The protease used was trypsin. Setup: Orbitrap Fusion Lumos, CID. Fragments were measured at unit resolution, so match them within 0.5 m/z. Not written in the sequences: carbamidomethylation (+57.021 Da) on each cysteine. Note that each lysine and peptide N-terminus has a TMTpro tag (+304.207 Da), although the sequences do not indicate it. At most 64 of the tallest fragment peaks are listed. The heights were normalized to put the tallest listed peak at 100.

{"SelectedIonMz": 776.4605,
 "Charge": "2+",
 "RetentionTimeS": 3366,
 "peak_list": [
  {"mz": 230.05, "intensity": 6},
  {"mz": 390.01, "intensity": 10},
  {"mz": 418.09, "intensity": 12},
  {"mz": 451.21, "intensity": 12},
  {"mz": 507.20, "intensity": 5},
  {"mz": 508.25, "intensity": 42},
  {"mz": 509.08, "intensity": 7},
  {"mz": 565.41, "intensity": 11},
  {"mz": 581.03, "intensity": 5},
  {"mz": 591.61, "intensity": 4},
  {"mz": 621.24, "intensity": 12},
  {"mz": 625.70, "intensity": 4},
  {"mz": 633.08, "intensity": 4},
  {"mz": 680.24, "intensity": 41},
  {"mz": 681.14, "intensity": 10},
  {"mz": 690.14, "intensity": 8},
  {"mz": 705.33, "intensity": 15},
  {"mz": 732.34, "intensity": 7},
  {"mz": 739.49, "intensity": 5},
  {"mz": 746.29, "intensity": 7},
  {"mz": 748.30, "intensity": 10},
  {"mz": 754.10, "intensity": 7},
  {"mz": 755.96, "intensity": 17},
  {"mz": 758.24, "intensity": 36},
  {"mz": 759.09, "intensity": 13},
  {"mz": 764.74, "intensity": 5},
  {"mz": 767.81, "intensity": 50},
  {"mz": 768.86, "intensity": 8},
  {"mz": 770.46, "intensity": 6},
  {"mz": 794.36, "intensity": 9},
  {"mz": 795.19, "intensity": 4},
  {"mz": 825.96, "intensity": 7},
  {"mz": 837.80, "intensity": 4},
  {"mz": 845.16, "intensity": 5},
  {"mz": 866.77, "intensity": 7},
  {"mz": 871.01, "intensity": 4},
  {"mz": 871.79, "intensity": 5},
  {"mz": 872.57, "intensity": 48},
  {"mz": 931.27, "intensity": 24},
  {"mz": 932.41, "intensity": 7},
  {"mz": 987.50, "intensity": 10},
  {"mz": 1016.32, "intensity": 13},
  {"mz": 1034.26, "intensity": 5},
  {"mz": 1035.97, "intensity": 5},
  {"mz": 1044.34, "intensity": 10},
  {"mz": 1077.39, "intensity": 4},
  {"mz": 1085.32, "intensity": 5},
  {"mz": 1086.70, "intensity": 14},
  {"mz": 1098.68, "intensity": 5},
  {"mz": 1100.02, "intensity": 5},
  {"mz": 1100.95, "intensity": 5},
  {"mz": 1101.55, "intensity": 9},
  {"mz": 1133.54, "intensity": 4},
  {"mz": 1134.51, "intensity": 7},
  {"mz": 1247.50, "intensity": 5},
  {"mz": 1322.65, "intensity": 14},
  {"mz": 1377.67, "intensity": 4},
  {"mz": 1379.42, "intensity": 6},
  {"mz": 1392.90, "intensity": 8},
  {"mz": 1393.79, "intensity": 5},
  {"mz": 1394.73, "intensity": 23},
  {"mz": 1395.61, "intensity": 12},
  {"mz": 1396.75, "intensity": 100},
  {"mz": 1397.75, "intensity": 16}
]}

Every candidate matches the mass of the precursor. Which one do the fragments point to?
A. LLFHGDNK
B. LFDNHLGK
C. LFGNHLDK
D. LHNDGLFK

Answer: B
Totals of matched b and y ions: 8 for A, 14 for B, 6 for C and 5 for D.

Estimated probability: 99%
Annotated peaks: 390.01 -> a1 | 418.09 -> b1 | 451.21 -> y1 | 508.25 -> y2 | 509.08 -> y2+i | 565.41 -> b2 | 621.24 -> y3 | 680.24 -> b3 | 681.14 -> b3+i | 758.24 -> y4 | 759.09 -> y4+i | 794.36 -> b4 | 795.19 -> b4+i | 872.57 -> y5 | 931.27 -> b5 | 932.41 -> b5+i | 987.50 -> y6 | 1044.34 -> b6 | 1101.55 -> b7 | 1134.51 -> y7